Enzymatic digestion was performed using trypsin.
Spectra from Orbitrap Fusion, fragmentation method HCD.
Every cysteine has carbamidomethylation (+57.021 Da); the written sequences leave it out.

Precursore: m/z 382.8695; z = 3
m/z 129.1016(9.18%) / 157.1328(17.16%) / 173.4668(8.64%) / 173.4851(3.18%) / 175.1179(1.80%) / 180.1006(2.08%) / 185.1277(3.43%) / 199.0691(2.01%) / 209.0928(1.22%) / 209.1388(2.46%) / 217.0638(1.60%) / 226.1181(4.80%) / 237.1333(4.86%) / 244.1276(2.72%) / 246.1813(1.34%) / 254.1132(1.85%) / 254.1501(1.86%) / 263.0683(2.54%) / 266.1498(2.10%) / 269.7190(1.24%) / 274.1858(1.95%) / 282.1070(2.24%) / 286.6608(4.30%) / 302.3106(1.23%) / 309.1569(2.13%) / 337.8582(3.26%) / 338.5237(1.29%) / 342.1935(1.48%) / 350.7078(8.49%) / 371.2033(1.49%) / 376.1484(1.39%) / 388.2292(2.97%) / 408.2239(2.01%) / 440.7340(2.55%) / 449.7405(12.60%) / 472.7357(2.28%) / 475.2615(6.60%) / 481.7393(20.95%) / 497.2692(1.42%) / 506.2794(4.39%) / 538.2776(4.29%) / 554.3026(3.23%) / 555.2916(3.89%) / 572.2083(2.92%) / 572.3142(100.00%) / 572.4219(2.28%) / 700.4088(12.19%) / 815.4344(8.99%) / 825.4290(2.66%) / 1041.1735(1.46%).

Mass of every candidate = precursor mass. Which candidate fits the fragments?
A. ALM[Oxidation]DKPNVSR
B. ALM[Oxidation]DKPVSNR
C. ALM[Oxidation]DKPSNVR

ALM[Oxidation]DKPSNVR, listed as C.

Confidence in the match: very strong, 99%
Identified fragments:
157.13 → a2
175.12 → y1
185.13 → b2
244.13 → internal DK
263.07 → internal M[Oxidation]D
274.19 → y2
286.66 → y5^2+
342.19 → y6-NH3^2+
350.71 → y6^2+
371.20 → y3-NH3
388.23 → y3
408.22 → y7^2+
449.74 → y8-CH4SO^2+
472.74 → y8-H2O^2+
475.26 → y4
481.74 → y8^2+
506.28 → y9-CH4SO^2+
538.28 → y9^2+
554.30 → y5-H2O
555.29 → y5-NH3
572.31 → y5
700.41 → y6
815.43 → y7